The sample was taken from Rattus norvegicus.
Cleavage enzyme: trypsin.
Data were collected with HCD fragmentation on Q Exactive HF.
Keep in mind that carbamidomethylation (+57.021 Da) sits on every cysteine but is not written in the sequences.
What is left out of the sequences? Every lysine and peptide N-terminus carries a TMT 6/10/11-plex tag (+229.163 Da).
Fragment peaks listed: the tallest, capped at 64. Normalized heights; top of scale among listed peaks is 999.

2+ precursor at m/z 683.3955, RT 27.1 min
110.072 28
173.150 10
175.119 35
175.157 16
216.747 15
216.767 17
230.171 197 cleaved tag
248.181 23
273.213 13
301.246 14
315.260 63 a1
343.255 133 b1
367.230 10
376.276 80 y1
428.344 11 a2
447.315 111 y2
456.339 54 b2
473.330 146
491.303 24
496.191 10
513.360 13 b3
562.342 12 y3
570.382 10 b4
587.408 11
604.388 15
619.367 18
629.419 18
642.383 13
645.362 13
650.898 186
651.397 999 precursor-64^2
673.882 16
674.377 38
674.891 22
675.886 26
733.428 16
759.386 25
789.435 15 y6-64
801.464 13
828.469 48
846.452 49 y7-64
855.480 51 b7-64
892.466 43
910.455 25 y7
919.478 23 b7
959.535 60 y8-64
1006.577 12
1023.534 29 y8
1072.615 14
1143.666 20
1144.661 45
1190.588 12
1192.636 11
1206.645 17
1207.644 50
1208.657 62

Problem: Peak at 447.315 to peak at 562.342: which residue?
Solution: The spacing comes out at 115.027. That corresponds to aspartate (D), residue mass 115.027.

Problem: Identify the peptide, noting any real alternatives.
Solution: {"IIGGSM[Oxidation]DAK": 0.99}

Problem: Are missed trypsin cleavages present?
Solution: Missed sites: 0.

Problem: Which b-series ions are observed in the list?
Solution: b1, b2, b3, b4 and b7.